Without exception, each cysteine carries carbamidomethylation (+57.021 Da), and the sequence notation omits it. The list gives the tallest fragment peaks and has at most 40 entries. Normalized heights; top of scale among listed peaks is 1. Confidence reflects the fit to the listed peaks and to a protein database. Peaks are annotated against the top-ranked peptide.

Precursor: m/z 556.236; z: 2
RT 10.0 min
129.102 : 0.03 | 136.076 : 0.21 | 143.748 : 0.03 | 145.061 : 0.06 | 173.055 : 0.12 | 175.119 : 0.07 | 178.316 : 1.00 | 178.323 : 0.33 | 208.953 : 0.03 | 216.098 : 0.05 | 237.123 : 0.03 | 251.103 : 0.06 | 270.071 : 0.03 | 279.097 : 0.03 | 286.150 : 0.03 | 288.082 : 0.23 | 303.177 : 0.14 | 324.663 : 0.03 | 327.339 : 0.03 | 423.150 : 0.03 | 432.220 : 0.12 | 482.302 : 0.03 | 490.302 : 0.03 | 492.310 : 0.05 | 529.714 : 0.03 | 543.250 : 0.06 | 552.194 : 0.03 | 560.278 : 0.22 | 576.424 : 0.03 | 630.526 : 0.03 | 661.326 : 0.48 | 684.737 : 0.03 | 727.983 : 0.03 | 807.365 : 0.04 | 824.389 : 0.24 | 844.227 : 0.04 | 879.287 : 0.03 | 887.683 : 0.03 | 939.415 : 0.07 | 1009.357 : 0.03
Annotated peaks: {"175.119": "y1", "303.177": "y2", "432.220": "y3", "560.278": "y4", "661.326": "y5", "824.389": "y6", "939.415": "y7", "173.055": "b2", "288.082": "b3", "552.194": "b5", "286.150": "y2-17", "543.250": "y4-17", "807.365": "y6-17", "270.071": "b3-18", "145.061": "a2", "251.103": "internal DY-28", "279.097": "internal DY", "136.076": "immonium Y"}
Best match: DGDYTQEQR
How sure: very strong, 99%
Modifications: none; Elemental formula: C44H66N14O20; Monoisotopic mass: 1110.4578 Da; Bonds covered: 7 of 8; Stretches of unproven order: D1-G2

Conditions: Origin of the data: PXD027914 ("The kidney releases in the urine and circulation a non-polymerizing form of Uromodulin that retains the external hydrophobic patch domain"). Sample conditions: organism: Homo sapiens; method: Orbitrap Fusion Lumos, trypsin digest, EThcD. Protease: trypsin. Fragmentation was carried out by HCD.